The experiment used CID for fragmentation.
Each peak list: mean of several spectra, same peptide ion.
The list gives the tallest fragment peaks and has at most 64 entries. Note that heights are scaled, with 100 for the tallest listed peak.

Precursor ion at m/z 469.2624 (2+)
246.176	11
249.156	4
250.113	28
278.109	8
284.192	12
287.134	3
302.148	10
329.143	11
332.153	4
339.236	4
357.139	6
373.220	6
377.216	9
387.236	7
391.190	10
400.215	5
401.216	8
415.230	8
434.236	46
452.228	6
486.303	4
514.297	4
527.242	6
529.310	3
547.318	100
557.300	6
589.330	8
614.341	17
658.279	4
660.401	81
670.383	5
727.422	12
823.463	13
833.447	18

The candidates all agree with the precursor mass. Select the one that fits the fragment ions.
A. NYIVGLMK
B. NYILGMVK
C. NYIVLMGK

NYILGMVK, choice B. Matched b and y ions: 5 for A, 8 for B and 5 for C.

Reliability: 99%
Fragment matches: 246.176 y2, 250.113 a2, 278.109 b2, 284.192 int. ILG, 302.148 int. LGM, 377.216 y3, 391.190 b3, 401.216 int. LGMV, 415.230 int. ILGM, 434.236 y4, 547.318 y5, 660.401 y6, 823.463 y7